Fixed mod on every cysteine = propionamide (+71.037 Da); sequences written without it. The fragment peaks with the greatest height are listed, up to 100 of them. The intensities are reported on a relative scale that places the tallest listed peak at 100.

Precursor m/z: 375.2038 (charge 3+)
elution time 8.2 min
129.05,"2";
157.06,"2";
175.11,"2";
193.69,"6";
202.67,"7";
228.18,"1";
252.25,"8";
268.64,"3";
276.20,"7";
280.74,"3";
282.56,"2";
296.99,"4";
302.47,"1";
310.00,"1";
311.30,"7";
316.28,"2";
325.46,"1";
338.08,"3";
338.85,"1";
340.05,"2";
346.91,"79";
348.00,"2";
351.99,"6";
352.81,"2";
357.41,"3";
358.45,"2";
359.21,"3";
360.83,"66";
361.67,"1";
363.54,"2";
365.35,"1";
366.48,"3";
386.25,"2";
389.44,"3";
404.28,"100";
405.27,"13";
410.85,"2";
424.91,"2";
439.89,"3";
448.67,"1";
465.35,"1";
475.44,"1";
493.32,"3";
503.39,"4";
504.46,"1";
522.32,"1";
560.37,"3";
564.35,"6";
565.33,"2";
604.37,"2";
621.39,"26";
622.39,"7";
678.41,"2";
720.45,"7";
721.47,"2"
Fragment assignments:
  276.20 y2+
  404.28 y4+
  503.39 y5+
  252.25 y5++
  560.37 y6+
  280.74 y6++
  316.28 y7++
  493.32 b5+
  564.35 b6+
  621.39 b7+
  311.30 b7++
  720.45 b8+
  360.83 b8++
  389.44 b9++
  424.91 b10++
  504.46 y5+ M+1
  565.33 b6+ M+1
  622.39 b7+ M+1
  721.47 b8+ M+1
Candidates:
1) VQHGAAGVGATR: 0.99
Theoretical neutral mass: 1122.5894 Da; Bond coverage: 6 of 11; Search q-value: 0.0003

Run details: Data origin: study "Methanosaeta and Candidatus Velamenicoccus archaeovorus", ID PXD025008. Sample conditions: run type: fraction series; organism: Methanosaeta and Candidatus Velamenicoccus archaeovorus (enrichment culture); material: cells; medium: methanogenic medium with limonene as carbon source; fraction: gel slice 10. Proteins were cut into peptides with trypsin. The spectra come from LTQ Orbitrap Velos, and fragmentation was by CID. Expect fragment mass errors of up to 0.5 m/z.